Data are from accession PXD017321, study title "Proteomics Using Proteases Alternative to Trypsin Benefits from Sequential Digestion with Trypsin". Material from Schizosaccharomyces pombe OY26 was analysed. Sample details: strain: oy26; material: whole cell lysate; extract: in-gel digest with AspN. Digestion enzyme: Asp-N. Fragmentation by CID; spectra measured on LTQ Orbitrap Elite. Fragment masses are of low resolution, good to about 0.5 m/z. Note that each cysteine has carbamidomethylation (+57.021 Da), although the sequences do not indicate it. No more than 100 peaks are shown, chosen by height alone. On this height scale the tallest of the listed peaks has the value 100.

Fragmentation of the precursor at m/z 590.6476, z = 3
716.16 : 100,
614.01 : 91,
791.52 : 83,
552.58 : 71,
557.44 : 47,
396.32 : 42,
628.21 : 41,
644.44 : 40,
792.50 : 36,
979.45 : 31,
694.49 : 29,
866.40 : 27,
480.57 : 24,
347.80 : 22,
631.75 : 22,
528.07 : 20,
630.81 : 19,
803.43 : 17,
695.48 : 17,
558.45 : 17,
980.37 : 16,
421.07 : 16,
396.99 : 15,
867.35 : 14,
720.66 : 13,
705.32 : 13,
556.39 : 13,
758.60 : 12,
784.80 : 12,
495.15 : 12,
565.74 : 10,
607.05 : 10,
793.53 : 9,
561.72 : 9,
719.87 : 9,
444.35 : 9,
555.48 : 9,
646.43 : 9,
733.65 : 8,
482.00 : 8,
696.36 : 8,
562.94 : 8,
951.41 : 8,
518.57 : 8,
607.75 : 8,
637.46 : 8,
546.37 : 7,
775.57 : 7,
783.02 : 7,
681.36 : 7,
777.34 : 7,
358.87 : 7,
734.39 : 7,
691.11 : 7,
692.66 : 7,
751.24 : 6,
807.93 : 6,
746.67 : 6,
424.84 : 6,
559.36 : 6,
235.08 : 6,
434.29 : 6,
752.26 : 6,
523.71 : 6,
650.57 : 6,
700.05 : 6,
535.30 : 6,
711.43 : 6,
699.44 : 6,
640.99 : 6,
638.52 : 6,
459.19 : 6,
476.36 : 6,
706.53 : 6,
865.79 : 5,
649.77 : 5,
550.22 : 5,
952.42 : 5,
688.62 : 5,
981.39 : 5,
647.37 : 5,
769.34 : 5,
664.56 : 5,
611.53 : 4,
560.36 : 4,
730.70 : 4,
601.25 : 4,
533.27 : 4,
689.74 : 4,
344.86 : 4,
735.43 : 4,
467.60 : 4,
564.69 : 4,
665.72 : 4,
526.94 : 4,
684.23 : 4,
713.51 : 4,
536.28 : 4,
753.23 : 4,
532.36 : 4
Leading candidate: DSEYRTNIPHIRVIG
Confidence: 99%
Mods: none
Elemental formula: C77H124N24O24
Precursor error: -0.6 ppm
Share of listed intensity explained: 35%
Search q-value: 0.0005
From protein: Dihydrolipoyl dehydrogenase, mitochondrial (dld1, O00087)
Protein's organism: Schizosaccharomyces pombe
Neutral mass: 1768.921 Da
Annotated peaks: y6^2+ at 347.80, y7^2+ at 396.32, y4 at 444.35, y12^3+ at 480.57, b4 at 495.15, y14^3+ at 552.58, y5 at 557.44, y5 13C at 558.45, y6 at 694.49, y6 13C at 695.48, y12^2+ at 719.87, y13^2+ at 784.80, y7 or b13^2+ at 791.52, b7 at 866.40, b7 13C at 867.35, b8 at 979.45, b8 13C at 980.37